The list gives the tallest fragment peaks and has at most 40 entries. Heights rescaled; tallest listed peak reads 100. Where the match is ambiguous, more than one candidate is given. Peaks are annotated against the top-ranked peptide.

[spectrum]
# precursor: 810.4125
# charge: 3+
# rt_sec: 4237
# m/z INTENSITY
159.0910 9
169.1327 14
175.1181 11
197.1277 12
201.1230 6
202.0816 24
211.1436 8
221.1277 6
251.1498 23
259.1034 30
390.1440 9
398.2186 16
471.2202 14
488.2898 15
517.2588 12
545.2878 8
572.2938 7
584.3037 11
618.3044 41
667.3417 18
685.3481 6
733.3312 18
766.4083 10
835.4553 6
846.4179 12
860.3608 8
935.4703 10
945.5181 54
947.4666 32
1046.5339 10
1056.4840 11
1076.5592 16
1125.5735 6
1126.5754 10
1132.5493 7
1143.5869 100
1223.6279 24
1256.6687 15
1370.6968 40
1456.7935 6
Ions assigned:
  1143.5869 y10
  618.3044 y5
  947.4666 y8
  259.1034 b3
  202.0816 b2
  733.3312 y6
  1256.6687 y11
  471.2202 internal PSGSAA
  169.1327 internal PV-CO
  846.4179 y7
  517.2588 y4
  197.1277 internal PV
  1056.4840 b12-H2O
  175.1181 y1
  1046.5339 y9
  1126.5754 y10-NH3
  390.1440 b4
  860.3608 b10
  211.1436 internal LP
  572.2938 y10++
  201.1230 internal TV
  1456.7935 y13
  1125.5735 y10-H2O
Suggested sequence: NSGMPSGSAAITVLPVTLDTPMNR, probability 0.99
Theoretical neutral mass: 2428.2090 Da
Intensity explained: 60%

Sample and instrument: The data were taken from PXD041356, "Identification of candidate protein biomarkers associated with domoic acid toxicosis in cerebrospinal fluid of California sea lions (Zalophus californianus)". Source organism: Zalophus californianus. Proteomics of cerebrospinal fluid from stranded California sea lions to find candidate biomarkers of domoic acid toxicosis. Animals were grouped as acute toxicosis (n=8), chronic toxicosis (n=19) or no toxicosis (n=13), with 40 post-mortem CSF samples analysed label-free. Protease used: trypsin. Instrument = Orbitrap Fusion Lumos.